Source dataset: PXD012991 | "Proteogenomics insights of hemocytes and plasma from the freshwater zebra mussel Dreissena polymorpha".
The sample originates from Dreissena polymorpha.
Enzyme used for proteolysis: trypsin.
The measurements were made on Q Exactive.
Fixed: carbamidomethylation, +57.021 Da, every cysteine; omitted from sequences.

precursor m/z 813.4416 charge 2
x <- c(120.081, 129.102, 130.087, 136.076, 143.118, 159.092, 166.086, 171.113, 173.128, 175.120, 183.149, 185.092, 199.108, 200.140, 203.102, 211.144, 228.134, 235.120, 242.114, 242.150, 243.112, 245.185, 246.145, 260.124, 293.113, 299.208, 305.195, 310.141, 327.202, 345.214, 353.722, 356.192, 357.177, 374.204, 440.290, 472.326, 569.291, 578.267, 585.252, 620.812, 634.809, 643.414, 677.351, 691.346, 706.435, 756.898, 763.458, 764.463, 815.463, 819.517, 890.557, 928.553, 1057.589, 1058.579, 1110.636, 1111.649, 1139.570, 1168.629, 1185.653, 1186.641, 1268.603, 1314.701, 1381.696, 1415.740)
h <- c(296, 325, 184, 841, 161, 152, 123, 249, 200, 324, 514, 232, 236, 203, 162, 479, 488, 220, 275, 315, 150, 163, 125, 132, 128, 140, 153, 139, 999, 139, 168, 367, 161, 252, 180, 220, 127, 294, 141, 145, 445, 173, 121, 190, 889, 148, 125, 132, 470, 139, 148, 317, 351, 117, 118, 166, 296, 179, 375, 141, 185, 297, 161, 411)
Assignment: LPTEQEIGDREIII (99%)
Precursor mass error: +0.9 ppm
Matched intensity: 33%
From protein: NADH dehydrogenase [ubiquinone] 1 beta subcomplex subunit 11, mitochondrial (DPMN_017305, A0A9D4S814)
Species: Dreissena polymorpha
Neutral mass: 1624.869 Da
Residues the ladder does not order: G8-D9
Fragment annotation: a2 at 183.149 | b2 at 211.144 | y2 at 245.185 | b5 at 569.291 | int PTEQE at 585.252 | b11++ at 634.809 | y5 at 643.414 | b12++ at 691.346 | y13++ at 756.898 | y7 at 815.463 | y8 at 928.553 | y9 at 1057.589 | b10 at 1139.570 | y10-NH3 at 1168.629 | y10 at 1185.653 | b11 at 1268.603 | y11 at 1314.701 | b12 at 1381.696 | y12 at 1415.740